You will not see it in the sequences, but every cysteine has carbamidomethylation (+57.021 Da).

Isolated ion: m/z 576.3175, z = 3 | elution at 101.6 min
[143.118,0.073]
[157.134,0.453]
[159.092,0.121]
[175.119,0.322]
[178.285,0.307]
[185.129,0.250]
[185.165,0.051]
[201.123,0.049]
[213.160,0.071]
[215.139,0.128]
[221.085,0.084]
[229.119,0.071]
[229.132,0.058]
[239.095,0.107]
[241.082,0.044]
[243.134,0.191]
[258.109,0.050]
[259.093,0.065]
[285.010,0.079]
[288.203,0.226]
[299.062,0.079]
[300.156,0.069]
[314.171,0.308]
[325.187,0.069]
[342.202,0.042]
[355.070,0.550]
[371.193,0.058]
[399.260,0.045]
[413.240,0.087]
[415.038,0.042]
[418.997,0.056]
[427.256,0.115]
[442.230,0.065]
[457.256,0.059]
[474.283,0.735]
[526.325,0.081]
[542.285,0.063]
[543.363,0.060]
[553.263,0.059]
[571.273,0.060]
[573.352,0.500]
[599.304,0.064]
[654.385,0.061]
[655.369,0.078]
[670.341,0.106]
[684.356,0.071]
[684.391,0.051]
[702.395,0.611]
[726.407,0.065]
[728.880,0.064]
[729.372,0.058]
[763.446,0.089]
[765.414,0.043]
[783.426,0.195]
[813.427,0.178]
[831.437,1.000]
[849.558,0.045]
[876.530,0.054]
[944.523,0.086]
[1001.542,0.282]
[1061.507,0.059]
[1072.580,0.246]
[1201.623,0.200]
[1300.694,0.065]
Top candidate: AIEIVEAGIEEVWIR (weak); alternatively ALEIVEAGIEEVWIR (weak)
Measured neutral mass: 1725.931 Da
Fragment ions, taking the likeliest candidate: [(175.119, "y1"), (288.203, "y2"), (474.283, "y3"), (573.352, "y4"), (702.395, "y5"), (831.437, "y6"), (944.523, "y7"), (1001.542, "y8"), (1072.580, "y9"), (1201.623, "y10"), (1300.694, "y11"), (185.129, "b2"), (314.171, "b3"), (427.256, "b4"), (526.325, "b5"), (655.369, "b6"), (726.407, "b7"), (783.426, "b8"), (457.256, "y3-NH3"), (229.132, "y3-NH3^2"), (813.427, "y6-H2O"), (765.414, "b8-H2O"), (157.134, "a2"), (399.260, "a4"), (185.165, "IV-CO internal"), (201.123, "VE-CO internal"), (213.160, "IV internal"), (215.139, "IE-CO internal"), (229.119, "VE internal"), (241.082, "EE-H2O internal"), (243.134, "IE internal"), (258.109, "EAG internal"), (259.093, "EE internal"), (300.156, "VEA internal"), (342.202, "EIV internal"), (371.193, "EAGI internal"), (413.240, "IVEA internal"), (159.092, "immonium W")]

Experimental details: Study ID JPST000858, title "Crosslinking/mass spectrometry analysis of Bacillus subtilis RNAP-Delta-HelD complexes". The sample: organism: Bacillus subtilis; material: purified RNA polymerase complex; genotype: RNAP from helD and rpoE (delta) deletion strain; treatment: delta and HelD added; extract: unfractionated digest (10%). Digested with trypsin. What were the spectra measured on? Orbitrap Fusion Lumos.